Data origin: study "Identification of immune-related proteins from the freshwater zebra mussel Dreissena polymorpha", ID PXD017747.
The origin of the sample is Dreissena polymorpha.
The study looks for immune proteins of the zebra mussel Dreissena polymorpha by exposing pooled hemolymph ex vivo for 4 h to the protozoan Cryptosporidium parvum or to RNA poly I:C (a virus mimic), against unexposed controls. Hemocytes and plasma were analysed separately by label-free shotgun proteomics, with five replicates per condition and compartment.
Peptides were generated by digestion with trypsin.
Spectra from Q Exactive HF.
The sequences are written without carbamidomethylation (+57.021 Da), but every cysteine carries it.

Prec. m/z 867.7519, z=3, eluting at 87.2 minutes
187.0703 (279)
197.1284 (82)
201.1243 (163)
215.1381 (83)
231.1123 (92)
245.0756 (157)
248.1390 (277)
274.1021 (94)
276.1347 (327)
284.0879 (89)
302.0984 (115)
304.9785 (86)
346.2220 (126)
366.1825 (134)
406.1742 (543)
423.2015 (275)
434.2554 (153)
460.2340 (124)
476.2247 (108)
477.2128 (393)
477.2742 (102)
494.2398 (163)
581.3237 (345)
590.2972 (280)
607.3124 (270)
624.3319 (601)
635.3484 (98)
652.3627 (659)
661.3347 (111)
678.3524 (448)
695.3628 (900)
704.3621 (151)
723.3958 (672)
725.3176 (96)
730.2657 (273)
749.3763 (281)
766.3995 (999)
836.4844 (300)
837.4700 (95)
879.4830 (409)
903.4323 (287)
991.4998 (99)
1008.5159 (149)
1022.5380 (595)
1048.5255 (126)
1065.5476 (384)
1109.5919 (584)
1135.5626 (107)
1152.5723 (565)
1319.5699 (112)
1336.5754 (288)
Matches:
1) QFFALAGNADEGDLSGELAAFMK(carb)R (confidence 90%)
Modified residues: carbamylation on K23
Elemental formula: C114H173N31O37S
Bond coverage: 14 of 23
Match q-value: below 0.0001
From protein: Uncharacterized protein (DPMN_118369, A0A9D4JLL8)
Order taken from the database: Q1-F2, G7-D13, F21-M22, K23-R24
Assigned peaks: 346.2220: y2 +K(carb)R | 624.3319: y4 +FM | 695.3628: y5 +A | 766.3995: y6 +A | 879.4830: y7 +L | 1008.5159: y8 +E | 1065.5476: y9 +G | 1152.5723: y10 +S | 276.1347: b2 +QF | 423.2015: b3 +F | 494.2398: b4 +A | 607.3124: b5 +L | 678.3524: b6 +A | 1336.5754: b13 | 460.2340: y3-NH3 | 749.3763: y6-NH3 | 991.4998: y8-NH3 | 1048.5255: y9-NH3 | 1135.5626: y10-NH3 | 406.1742: b3-NH3 | 476.2247: b4-H2O | 477.2128: b4-NH3 | 590.2972: b5-NH3 | 661.3347: b6-NH3 | 903.4323: b9-NH3 | 1319.5699: b13-NH3 | 248.1390: a2 | 187.0703: internal-AD | 201.1243: internal-LS | 245.0756: internal-DE | 274.1021: internal-SGE | 284.0879: internal-DEG-H2O | 302.0984: internal-DEG | 366.1825: internal-FFA